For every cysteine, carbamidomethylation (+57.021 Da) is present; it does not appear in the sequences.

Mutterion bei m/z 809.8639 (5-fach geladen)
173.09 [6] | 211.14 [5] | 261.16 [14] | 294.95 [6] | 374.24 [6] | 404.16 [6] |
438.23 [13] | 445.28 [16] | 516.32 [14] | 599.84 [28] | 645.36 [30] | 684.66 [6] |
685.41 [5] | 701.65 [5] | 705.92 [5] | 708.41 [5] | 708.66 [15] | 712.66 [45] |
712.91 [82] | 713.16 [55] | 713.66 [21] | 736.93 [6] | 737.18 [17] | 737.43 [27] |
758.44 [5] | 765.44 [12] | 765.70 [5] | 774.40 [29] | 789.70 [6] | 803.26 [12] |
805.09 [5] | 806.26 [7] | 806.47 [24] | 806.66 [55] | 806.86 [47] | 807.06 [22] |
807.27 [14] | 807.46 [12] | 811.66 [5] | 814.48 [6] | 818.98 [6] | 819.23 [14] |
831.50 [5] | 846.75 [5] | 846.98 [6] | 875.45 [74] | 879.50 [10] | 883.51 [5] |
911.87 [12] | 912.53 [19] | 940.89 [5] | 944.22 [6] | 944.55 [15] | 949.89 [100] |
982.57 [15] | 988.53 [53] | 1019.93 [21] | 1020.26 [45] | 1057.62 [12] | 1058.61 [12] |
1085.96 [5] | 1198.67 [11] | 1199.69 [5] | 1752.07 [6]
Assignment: LAGPLHKIITTTNLHPVKIVMLVNENPLLTEEAALNK (prob. 0.90)
Mods: none
Share of listed intensity explained: 54%
Protein: Ankyrin repeat and MYND domain-containing protein 2 (ANKMY2, Q8IV38)
Measured neutral mass: 4044.283 Da
Marked peaks: 261.16 [y2], 374.24 [y3], 445.28 [y4], 516.32 [y5], 645.36 [y6], 774.40 [y7], 875.45 [y8], 438.23 [y8++], 988.53 [y9], 1198.67 [y11], 599.84 [y11++], 911.87 [b25+++], 949.89 [b26+++], 1019.93 [b28+++], 1057.62 [b29+++], 806.26 [p-H2O^5], 806.47 [p-NH3^5], 211.14 [int. PL], 806.66 [p-NH3^5 iso1], 806.86 [p-NH3^5 iso2], 807.06 [p-NH3^5 iso3], 1020.26 [b28+++ iso1]

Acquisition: The sample comes from Homo sapiens. Peptides were produced with trypsin as the protease. Fragmentation = HCD.